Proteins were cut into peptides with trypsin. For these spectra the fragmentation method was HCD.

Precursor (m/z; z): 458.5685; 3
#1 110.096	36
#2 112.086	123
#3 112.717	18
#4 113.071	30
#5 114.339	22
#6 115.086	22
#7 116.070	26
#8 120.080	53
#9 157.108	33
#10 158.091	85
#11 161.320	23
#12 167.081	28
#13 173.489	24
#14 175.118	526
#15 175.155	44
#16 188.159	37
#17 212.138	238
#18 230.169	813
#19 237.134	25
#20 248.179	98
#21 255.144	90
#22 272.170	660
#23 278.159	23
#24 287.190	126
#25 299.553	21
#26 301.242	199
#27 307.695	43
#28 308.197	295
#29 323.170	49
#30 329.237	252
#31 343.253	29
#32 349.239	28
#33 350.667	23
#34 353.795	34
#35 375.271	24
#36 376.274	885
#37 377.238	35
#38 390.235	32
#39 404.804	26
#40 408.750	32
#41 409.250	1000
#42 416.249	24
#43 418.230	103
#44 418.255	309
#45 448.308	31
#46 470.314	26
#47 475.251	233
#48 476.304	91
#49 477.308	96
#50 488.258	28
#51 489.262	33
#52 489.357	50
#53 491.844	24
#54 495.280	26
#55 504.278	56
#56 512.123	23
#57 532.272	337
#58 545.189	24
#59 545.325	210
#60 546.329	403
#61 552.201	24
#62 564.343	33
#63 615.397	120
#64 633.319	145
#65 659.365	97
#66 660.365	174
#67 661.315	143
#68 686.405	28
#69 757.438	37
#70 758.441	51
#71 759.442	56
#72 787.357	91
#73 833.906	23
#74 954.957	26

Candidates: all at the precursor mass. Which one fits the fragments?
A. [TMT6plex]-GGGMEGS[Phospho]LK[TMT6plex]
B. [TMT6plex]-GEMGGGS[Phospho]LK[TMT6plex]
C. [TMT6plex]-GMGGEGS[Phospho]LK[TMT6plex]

The answer is C, [TMT6plex]-GMGGEGS[Phospho]LK[TMT6plex].

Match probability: 99%
Assignments: intact tag 230.169, b1 287.190, y1 376.274, a2 390.235, b2 418.230, b3 475.251, y2 489.357, a4 504.278, b4 532.272, y4-H3PO4 615.397, a5 633.319, b5 661.315, b7-H3PO4 787.357